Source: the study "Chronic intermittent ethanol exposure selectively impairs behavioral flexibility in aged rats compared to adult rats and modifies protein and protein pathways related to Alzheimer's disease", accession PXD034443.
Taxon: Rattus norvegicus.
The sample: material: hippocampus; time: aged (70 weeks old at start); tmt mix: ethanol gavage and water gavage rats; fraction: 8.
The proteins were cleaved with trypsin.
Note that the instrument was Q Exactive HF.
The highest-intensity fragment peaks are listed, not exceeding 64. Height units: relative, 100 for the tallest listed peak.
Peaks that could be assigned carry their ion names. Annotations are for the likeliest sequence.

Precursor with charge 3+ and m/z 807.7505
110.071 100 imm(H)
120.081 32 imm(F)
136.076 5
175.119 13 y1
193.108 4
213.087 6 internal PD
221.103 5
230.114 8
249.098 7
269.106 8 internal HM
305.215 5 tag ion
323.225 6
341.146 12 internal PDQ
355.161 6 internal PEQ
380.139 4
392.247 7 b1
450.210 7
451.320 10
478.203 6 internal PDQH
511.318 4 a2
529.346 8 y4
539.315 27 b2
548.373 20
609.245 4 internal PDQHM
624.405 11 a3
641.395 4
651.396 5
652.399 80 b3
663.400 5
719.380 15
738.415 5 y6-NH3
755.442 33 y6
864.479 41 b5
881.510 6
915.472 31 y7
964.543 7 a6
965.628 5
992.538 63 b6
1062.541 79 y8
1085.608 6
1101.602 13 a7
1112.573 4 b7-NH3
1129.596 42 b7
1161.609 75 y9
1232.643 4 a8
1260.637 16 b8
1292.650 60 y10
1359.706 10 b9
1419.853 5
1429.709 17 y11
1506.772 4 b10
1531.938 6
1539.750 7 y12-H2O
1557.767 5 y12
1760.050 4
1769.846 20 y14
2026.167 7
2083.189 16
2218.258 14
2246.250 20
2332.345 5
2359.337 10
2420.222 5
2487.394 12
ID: (+304.21)-SFIPDQHMVFC(+57.02)PEQLLR (0.99)
Modifications: a TMTpro tag on the N-terminus and carbamidomethylation on C11 | Precursor mass error: -0.4 ppm | Share of listed intensity explained: 79% | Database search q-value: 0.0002